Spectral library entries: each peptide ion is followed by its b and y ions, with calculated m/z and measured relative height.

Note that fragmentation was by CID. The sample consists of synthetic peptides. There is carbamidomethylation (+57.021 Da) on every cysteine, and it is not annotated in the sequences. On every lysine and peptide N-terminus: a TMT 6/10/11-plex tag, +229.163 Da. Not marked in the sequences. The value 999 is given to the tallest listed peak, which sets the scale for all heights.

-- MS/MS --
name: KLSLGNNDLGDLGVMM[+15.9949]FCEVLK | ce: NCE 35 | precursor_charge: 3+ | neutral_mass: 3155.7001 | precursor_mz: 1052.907
# ProductMz	height	label
359.239	53	y4²⁺
376.276	473	y1
489.360	315	y2
536.350	26	b6²⁺
586.306	79	y7²⁺
587.428	131	b1
588.428	131	y3
593.371	53	b7²⁺
650.885	579	b8²⁺
651.827	131	y8²⁺
700.512	105	b2
701.361	105	y9²⁺
707.427	237	b9²⁺
717.471	210	y4
735.938	210	b10²⁺
786.414	131	y11²⁺
787.544	79	b3
793.451	920	b11²⁺
843.927	184	y12²⁺
849.993	473	b12²⁺
872.438	131	y13²⁺
877.501	394	y5
878.504	789	b13²⁺
900.628	158	b4
928.038	605	b14²⁺
928.980	526	y14²⁺
957.650	158	b5
986.493	210	y15²⁺
993.558	605	b15²⁺
1024.570	999	y6
1043.515	526	y16²⁺
1067.076	210	b16²⁺
1071.693	158	b6
1100.536	53	y17²⁺
1129.047	53	y18²⁺
1140.610	158	b17²⁺
1171.605	342	y7
1185.736	105	b7
1220.626	315	b18²⁺
1229.105	79	y20²⁺
1285.147	184	b19²⁺
1285.647	184	y21²⁺
1300.763	53	b8
1302.646	579	y8
1334.681	500	b20²⁺
1391.223	500	b21²⁺
1401.714	105	y9
1413.847	158	b9
1458.736	289	y10
1470.868	184	b10
1571.820	237	y11
1585.895	105	b11
1698.979	105	b12
1743.868	26	y13
1756.000	53	b13
1855.069	79	b14
1856.952	53	y14

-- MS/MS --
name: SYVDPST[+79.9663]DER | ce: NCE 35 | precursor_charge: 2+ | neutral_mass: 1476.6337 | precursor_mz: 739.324
# ProductMz	height	label
304.162	140	y2
419.188	40	y3
480.266	20	b2
579.334	30	b3
581.227	10	y9²⁺
687.234	100	y5
694.361	999	b4
784.287	390	y6
878.446	10	b6
899.314	20	y7
1059.460	10	b7
1174.487	70	b8
1303.529	20	b9

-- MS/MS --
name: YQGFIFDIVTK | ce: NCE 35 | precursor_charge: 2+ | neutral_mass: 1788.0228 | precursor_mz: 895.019
# ProductMz	height	label
376.276	220	y1
393.234	180	b1
476.289	10	y6²⁺
477.323	390	y2
521.292	210	b2
576.392	240	y3
578.314	150	b3
689.476	899	y4
698.906	20	y10²⁺
725.382	410	b4
804.503	220	y5
838.466	380	b5
951.571	430	y6
985.534	160	b6
1064.655	240	y7
1100.561	999	b7
1211.724	80	y8
1213.646	220	b8
1268.745	250	y9
1312.714	230	b9
1396.804	140	y10
1413.762	70	b10

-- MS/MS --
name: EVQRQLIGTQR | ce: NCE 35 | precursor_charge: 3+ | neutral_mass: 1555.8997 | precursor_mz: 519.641
# ProductMz	height	label
175.119	190	y1
287.669	20	y5²⁺
303.178	30	y2
359.213	210	b1
371.724	669	b4²⁺
404.225	60	y3
435.753	240	b5²⁺
458.281	290	b2
461.247	649	y4
486.291	70	y8²⁺
492.295	330	b6²⁺
548.837	539	b7²⁺
550.320	70	y9²⁺
574.331	509	y5
577.348	360	b8²⁺
586.340	380	b3
599.854	480	y10²⁺
627.872	450	b9²⁺
687.415	310	y6
691.901	999	b10²⁺
742.441	30	b4
815.473	360	y7
983.584	10	b6
1254.737	10	b9

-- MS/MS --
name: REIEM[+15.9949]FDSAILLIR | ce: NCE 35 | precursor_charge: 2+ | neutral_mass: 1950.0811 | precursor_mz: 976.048
# ProductMz	height	label
386.271	40	b1
514.371	20	y4
515.314	40	b2
524.313	20	y9²⁺
583.789	10	b7²⁺
627.455	30	y5
628.398	30	b3
662.824	40	b9²⁺
698.492	20	y6
718.895	20	y12²⁺
719.366	60	b10²⁺
757.441	270	b4
775.908	110	b11²⁺
785.524	999	y7
832.450	120	b12²⁺
888.992	60	b13²⁺
900.551	120	y8
904.476	20	b5
1047.620	20	y9
1051.544	10	b6
1166.571	539	b7
1194.655	150	y10
1324.641	10	b9
1436.782	30	y12
1437.724	30	b10
1550.809	10	b11
1565.824	30	y13
1663.893	20	b12
1776.977	80	b13